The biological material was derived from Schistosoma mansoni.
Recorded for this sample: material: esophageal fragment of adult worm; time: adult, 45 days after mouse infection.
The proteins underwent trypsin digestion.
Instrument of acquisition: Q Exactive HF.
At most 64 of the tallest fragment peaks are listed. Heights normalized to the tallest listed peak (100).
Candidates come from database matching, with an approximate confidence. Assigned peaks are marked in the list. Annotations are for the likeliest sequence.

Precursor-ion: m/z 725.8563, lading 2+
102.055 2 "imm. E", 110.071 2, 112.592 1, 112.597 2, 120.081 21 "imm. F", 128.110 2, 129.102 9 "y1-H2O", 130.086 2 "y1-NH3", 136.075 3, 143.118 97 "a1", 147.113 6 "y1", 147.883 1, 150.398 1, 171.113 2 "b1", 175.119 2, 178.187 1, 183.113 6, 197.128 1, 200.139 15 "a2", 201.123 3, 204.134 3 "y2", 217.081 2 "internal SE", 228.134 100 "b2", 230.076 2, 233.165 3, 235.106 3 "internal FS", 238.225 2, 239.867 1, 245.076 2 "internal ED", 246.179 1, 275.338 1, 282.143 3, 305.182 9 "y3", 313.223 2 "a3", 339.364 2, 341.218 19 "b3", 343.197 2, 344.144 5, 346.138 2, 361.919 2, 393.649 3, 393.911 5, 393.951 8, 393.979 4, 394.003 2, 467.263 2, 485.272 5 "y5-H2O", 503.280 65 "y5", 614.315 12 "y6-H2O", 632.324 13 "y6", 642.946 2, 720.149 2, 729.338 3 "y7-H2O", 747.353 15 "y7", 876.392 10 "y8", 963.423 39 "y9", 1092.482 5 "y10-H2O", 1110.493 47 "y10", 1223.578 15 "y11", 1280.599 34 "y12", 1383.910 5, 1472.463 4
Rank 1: (cam)-IGIFSEDEPTTGK (probable, 90%)
Calculated monoisotopic mass: 1449.6987 Da | Precursor mass error: -0.5 ppm | Neutral mass: 1449.698 Da